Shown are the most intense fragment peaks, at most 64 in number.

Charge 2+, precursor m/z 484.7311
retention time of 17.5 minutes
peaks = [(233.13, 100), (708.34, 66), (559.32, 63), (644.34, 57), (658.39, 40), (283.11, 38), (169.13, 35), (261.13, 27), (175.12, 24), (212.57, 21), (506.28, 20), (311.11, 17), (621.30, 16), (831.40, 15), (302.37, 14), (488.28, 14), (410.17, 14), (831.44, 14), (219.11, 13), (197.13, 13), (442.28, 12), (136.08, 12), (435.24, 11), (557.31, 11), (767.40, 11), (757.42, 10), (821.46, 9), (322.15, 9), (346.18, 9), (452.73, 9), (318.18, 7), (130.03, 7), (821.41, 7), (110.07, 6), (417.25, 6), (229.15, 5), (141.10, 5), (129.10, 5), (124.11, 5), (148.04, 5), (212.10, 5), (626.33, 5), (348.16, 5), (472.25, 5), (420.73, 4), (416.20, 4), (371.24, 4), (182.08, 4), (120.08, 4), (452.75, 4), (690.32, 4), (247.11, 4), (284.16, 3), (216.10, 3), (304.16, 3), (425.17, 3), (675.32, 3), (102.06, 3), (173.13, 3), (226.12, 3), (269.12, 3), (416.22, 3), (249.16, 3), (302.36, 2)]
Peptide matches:
1. M[Oxidation]LSDALM[Oxidation]R: 0.99
Formula: C38H69N11O14S2
Theoretical neutral mass: 967.4467 Da
Error: +1.0 ppm
Intensity explained: 47%
Marked peaks:
m/z 175.12: y1
m/z 197.13: b2-CH4SO
m/z 233.13: a2
m/z 261.13: b2
m/z 284.16: b3-CH4SO
m/z 322.15: y2
m/z 348.16: b3
m/z 371.24: y3-CH4SO
m/z 435.24: y3
m/z 442.28: y4-CH4SO
m/z 452.73: p-CH4SO^2+
m/z 506.28: y4
m/z 557.31: y5-CH4SO
m/z 621.30: y5
m/z 644.34: y6-CH4SO
m/z 690.32: y6-H2O
m/z 708.34: y6
m/z 757.42: y7-CH4SO
m/z 821.41: y7
Likely interfering peptide: M[Oxidation]YVAAIER/2 at m/z 484.75, with y2 304.16, b2 311.11, b3 410.17, y3 417.25, y4 488.28, y5 559.32, y6 658.39, y7 821.46

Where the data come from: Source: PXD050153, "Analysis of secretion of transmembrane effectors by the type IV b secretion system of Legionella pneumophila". Organism(s): Legionella pneumophila. The study asks how transmembrane-domain effectors of Legionella pneumophila are secreted by the type IVb (Dot/Icm) secretion system. Bacterial crude membranes were separated on a sucrose density gradient into 12 fractions, and fractions were analysed by in-gel digestion and LC-MS/MS to profile effector localisation. Some inner membrane samples were urea-extracted before analysis. Digestion enzyme: trypsin. MS/MS on Q Exactive, fragmentation by HCD.